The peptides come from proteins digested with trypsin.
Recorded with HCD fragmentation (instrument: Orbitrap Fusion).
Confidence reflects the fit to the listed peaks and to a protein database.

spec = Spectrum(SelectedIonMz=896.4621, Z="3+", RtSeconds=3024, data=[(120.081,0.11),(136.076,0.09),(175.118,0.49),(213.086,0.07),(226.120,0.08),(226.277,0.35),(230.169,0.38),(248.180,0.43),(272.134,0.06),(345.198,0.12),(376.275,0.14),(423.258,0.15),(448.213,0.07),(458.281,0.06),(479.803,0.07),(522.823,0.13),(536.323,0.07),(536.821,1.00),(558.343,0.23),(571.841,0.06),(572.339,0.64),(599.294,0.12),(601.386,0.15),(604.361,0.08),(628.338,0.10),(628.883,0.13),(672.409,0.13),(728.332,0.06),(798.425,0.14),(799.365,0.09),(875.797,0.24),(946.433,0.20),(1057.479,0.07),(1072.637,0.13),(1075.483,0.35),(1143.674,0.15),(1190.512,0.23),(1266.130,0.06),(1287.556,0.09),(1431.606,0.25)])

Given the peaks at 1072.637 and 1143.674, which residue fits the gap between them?
That is a gap of 71.037, so it matches alanine (A) (residue mass 71.037).

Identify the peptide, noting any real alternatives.
[TMT6plex]-K[TMT6plex]EELNAISGPN[Deamidated]EFAEFYNR
Certainty: almost certain, 99%

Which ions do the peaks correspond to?
175.118 y1+ +R; 599.294 y4+ +FYN; 728.332 y5+ +E; 799.365 y6+ +A; 946.433 y7+ +F; 1075.483 y8+ +E; 1190.512 y9+ +N[Deamidated]; 1287.556 y10+ +P; 1431.606 y12+ +SG; 423.258 b3++ +[TMT6plex]-K[TMT6plex]EE; 479.803 b4++ +L; 1072.637 b5+ +N; 536.821 b5++; 1143.674 b6+ +A; 572.339 b6++; 628.883 b7++ +I; 272.134 y2-NH3+; 1057.479 y8-H2O+; 798.425 b11-NH3++; 213.086 PN[Deamidated] internal; 120.081 imm F; 136.076 imm Y; 230.169 intact tag

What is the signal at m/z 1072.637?
The peak at m/z 1072.637 is b5+: the first 5 residues (KEELN), charge 1+.

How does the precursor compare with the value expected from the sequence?
Theoretical m/z 896.4621; mass error 0.0 ppm.

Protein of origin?
Splicing factor 3A subunit 3 (SF3A3, Q12874), residues 69 to 87.

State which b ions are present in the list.
b3, b4, b5, b6 and b7.